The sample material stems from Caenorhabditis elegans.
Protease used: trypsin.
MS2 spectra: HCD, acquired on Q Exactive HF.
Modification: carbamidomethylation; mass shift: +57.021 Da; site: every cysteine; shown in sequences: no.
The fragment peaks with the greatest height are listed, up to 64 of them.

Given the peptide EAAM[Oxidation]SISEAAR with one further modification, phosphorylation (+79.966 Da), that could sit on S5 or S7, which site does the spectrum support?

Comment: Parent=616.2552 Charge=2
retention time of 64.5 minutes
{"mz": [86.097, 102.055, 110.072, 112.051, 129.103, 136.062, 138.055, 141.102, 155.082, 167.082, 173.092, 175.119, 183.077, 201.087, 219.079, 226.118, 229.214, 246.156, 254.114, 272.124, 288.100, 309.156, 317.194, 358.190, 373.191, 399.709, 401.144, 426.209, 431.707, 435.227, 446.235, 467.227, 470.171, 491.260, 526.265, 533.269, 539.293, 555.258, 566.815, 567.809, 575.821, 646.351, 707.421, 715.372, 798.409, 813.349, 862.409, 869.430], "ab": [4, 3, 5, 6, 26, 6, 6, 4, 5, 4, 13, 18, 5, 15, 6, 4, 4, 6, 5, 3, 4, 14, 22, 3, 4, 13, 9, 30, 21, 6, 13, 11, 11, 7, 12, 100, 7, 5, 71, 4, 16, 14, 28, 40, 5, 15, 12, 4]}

The modification is assigned to S5: EAAM[Oxidation]S[Phospho]ISEAAR. The fragment evidence, y5 at 533.269 and y6 at 646.351, agrees with S5 but not with S7.

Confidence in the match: 0.99
Fragment annotation: 86.097 (imm(L/I)) | 102.055 (a1) | 173.092 (a2) | 175.119 (y1) | 183.077 (b2-H2O) | 201.087 (b2) | 219.079 (int AM[Oxidation]) | 246.156 (y2) | 254.114 (b3-H2O) | 272.124 (b3) | 317.194 (y3) | 358.190 (y7-H3PO4(2+)) | 431.707 (y8-H3PO4(2+)) | 446.235 (y4) | 467.227 (y9-H3PO4(2+)) | 533.269 (y5) | 646.351 (y6) | 715.372 (y7-H3PO4) | 813.349 (y7) | 862.409 (y8-H3PO4)